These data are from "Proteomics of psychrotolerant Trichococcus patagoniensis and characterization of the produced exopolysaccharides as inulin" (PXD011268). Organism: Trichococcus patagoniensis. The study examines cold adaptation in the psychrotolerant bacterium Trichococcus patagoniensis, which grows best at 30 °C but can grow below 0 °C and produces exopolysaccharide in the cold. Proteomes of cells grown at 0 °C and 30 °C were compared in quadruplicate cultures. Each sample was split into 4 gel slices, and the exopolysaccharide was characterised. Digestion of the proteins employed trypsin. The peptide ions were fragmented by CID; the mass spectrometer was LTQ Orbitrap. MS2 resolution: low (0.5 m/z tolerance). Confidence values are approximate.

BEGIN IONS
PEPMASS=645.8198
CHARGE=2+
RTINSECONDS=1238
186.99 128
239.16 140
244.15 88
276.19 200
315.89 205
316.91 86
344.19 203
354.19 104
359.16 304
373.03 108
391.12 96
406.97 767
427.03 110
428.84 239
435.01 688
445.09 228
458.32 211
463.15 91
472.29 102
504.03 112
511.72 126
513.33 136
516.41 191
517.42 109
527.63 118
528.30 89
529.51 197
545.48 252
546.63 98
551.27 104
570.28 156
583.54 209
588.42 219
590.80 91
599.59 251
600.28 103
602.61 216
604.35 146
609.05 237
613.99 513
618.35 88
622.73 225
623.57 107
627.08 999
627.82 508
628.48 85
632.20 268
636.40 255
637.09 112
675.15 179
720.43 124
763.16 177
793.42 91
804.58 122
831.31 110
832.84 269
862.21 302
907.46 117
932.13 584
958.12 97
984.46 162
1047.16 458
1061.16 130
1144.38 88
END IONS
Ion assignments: 932.13: b9, 1047.16: b10, 359.16: y3, 862.21: y8, 428.84: b4, 315.89: b3, 675.15: b6, 763.16: y7, 186.99: b2, 244.15: y2, 1144.38: b11
Assignment: DAEIVM[+15.9949]SAVDPK (0.99)
Theoretical neutral mass: 1289.6173 Da
Mass error: +6.0 ppm
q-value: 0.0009